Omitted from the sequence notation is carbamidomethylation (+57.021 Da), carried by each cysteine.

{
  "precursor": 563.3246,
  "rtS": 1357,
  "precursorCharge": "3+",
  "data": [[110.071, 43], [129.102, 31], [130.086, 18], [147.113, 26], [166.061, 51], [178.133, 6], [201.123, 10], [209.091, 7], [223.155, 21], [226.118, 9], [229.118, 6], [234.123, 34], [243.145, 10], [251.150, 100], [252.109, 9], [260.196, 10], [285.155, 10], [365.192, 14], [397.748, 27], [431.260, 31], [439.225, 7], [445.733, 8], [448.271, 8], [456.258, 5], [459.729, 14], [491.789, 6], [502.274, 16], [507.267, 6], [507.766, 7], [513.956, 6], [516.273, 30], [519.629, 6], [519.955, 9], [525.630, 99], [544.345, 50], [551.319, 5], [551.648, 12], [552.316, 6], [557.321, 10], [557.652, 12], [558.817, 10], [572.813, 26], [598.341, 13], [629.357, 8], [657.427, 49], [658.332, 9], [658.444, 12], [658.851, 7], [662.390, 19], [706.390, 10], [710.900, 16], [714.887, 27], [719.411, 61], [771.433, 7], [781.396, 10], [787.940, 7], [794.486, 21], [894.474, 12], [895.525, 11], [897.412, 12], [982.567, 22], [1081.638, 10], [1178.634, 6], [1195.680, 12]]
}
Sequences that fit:
1. IHNKNVSTHLIGNIK: high, 99%
Molecular formula: C74H126N24O21 | Measured neutral mass: 1686.952 Da
Explained peaks: 110.071 = immonium H | 129.102 = y1-H2O | 130.086 = y1-NH3 | 147.113 = y1 | 223.155 = a2 | 243.145 = NK internal | 251.150 = b2 | 252.109 = HN internal | 260.196 = y2 | 285.155 = IGN internal | 365.192 = b3 | 397.748 = y7²⁺ | 431.260 = y4 | 439.225 = b8-NH3²⁺ | 448.271 = y8²⁺ | 456.258 = NKNV internal | 491.789 = y9²⁺ | 507.267 = b9-H2O²⁺ | 516.273 = b9²⁺ | 525.630 = y14³⁺ | 544.345 = y5 | 557.321 = precursor-H2O³⁺ | 557.652 = precursor-NH3³⁺ | 572.813 = b10²⁺ | 598.341 = y11²⁺ | 629.357 = b11²⁺ | 657.427 = y6 | 662.390 = y12²⁺ | 710.900 = y13-NH3²⁺ | 714.887 = b13²⁺ | 719.411 = y13²⁺ | 771.433 = b14²⁺ | 787.940 = y14²⁺ | 794.486 = y7 | 894.474 = b8 | 895.525 = y8 | 982.567 = y9 | 1081.638 = y10 | 1195.680 = y11

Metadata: The sample under study is from Homo sapiens. Digested with trypsin. The technique used to fragment the peptides was HCD.